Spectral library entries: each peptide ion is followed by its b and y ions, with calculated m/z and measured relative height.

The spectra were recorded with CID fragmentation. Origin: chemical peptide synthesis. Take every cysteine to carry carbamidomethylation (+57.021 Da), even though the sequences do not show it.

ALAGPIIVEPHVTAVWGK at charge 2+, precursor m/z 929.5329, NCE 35
313.187 = 1 b4
390.214 = 14 y3
410.240 = 3 b5
489.282 = 6 y4
497.777 = 2 y9^2
523.324 = 19 b6
560.319 = 5 y5
636.408 = 21 b7
649.877 = 1 b13^2
661.367 = 16 y6
668.375 = 6 y12^2
685.396 = 2 b14^2
734.930 = 2 b15^2
735.476 = 19 b8
760.435 = 5 y7
773.443 = 30 y14^2
801.954 = 59 y15^2
827.969 = 3 b16^2
837.472 = 50 y16^2
856.480 = 6 b17^2
864.519 = 24 b9
894.014 = 4 y17^2
897.494 = 10 y8
994.547 = 97 y9
1098.631 = 4 b11
1123.589 = 68 y10
1197.699 = 15 b12
1222.658 = 100 y11
1298.747 = 5 b13
1335.742 = 37 y12
1369.784 = 8 b14
1448.826 = 5 y13
1468.852 = 22 b15
1545.879 = 8 y14
1602.900 = 2 y15
1654.932 = 7 b16
1673.937 = 1 y16
1711.953 = 1 b17

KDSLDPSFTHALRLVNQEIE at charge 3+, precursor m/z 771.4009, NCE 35
244.129 = 3 b2
261.145 = 5 y2
372.182 = 5 b7^2
500.775 = 2 y8^2
518.246 = 3 y4
559.272 = 15 b5
564.770 = 6 b10^2
592.835 = 2 y10^2
600.288 = 6 b11^2
632.289 = 9 y5
656.325 = 3 b6
656.830 = 8 b12^2
661.365 = 3 y11^2
711.889 = 3 y12^2
731.357 = 5 y6
734.881 = 15 b13^2
743.357 = 12 b7
785.423 = 2 y13^2
791.423 = 6 b14^2
828.939 = 3 y14^2
840.957 = 25 b15^2
844.441 = 3 y7
877.465 = 29 y15^2
890.425 = 5 b8
897.979 = 12 b16^2
934.979 = 3 y16^2
962.008 = 28 b17^2
991.473 = 5 b9
1000.542 = 3 y8
1026.529 = 100 b18^2
1035.037 = 17 y18^2
1083.071 = 31 b19^2
1092.550 = 25 y19^2
1113.626 = 3 y9
1184.663 = 3 y10

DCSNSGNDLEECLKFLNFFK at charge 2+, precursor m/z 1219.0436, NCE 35
441.250 = 6 y3
477.140 = 2 b4
555.293 = 13 y4
564.172 = 3 b5
668.377 = 14 y5
735.236 = 3 b7
737.874 = 1 y11^2
794.416 = 2 y12^2
811.825 = 2 b14^2
815.445 = 38 y6
850.263 = 7 b8
851.929 = 2 y13^2
885.359 = 2 b15^2
908.951 = 3 y14^2
937.461 = 6 y15^2
941.901 = 2 b16^2
943.540 = 24 y7
963.347 = 3 b9
980.977 = 10 y16^2
998.922 = 2 b17^2
1037.999 = 11 y17^2
1056.624 = 12 y8
1072.457 = 12 b18^2
1081.515 = 22 y18^2
1092.390 = 4 b10
1145.991 = 4 b19^2
1161.530 = 100 y19^2
1345.697 = 32 y10
1381.463 = 3 b12
1474.740 = 22 y11
1494.547 = 6 b13
1587.824 = 32 y12
1622.642 = 4 b14
1702.851 = 9 y13
1769.711 = 6 b15
1816.894 = 3 y14
1873.915 = 7 y15
1882.795 = 11 b16
1960.947 = 2 y16
1996.838 = 6 b17

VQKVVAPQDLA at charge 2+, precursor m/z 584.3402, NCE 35
203.139 = 3 y2
228.134 = 9 b2
318.166 = 2 y3
356.229 = 7 b3
425.761 = 4 b8^2
446.225 = 4 y4
455.298 = 18 b4
470.777 = 4 y9^2
483.274 = 21 b9^2
534.806 = 18 y10^2
539.816 = 60 b10^2
543.277 = 89 y5
554.366 = 100 b5
614.314 = 89 y6
625.403 = 89 b6
713.383 = 9 y7
722.456 = 3 b7
812.451 = 15 y8
850.515 = 7 b8
940.546 = 19 y9
965.541 = 10 b9

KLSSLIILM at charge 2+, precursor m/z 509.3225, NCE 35
150.058 = 11 y1
242.186 = 3 b2
263.142 = 44 y2
329.218 = 2 b3
376.226 = 24 y3
378.255 = 18 b7^2
416.250 = 2 b4
434.797 = 79 b8^2
489.311 = 11 y4
529.334 = 11 b5
642.419 = 42 b6
689.427 = 2 y6
755.503 = 100 b7
776.459 = 2 y7
868.587 = 87 b8